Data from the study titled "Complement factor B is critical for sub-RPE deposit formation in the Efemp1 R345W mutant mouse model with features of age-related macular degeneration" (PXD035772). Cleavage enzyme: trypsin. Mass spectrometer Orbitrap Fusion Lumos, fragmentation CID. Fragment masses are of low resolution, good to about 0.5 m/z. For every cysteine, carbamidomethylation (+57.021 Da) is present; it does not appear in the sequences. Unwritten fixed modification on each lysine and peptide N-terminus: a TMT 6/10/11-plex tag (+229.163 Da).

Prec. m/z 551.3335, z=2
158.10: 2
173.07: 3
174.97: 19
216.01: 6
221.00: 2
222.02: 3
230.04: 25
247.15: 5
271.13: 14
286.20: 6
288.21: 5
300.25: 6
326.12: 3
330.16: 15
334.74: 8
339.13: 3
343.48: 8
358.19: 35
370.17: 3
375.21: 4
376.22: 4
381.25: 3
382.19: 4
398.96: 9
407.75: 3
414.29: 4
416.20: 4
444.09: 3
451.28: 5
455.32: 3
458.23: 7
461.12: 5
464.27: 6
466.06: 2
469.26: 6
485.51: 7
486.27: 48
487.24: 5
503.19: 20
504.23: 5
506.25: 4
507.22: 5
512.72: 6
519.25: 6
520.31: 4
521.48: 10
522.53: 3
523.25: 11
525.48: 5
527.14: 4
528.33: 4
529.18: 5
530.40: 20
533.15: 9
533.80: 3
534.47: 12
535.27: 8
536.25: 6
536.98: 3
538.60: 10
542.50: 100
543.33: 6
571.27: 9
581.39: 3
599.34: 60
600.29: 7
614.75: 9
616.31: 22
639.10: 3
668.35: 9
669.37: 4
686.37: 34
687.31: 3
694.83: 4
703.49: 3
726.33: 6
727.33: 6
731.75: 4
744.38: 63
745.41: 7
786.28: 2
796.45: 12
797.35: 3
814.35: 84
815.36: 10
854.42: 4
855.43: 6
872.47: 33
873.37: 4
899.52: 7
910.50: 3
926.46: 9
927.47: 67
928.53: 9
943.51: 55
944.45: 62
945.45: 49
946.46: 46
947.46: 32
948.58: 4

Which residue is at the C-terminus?
Arginine, written R.

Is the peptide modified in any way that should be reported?
No.

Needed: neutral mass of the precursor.
1100.652 Da. Working: subtract the proton mass 1.00728 from the m/z, then multiply by 2.

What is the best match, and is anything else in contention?
* QQISQLR [very high]

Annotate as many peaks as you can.
mz,ion
542.50,prec-H2O++
814.35,b5+
927.47,b6+
744.38,y6+
599.34,b3+
486.27,b2+
358.19,b1+
686.37,b4+
616.31,y5+
503.19,y4+
174.97,y1+
330.16,a1+
271.13,y2-NH3+
796.45,b5-H2O+
815.36,b5+ iso1
668.35,b4-H2O+
928.53,b6+ iso1
571.27,a3+
600.29,b3+ iso1
745.41,y6+ iso1
899.52,a6+
458.23,a2+
726.33,y6-H2O+
469.26,b2-NH3+
504.23,y4+ iso1
487.24,b2+ iso1
288.21,y2+
416.20,y3+
910.50,b6-NH3+
581.39,b3-H2O+
687.31,b4+ iso1

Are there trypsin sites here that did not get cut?
No missed cleavages.

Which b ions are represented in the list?
b1, b2, b3, b4, b5 and b6.

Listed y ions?
y1, y2, y3, y4, y5 and y6.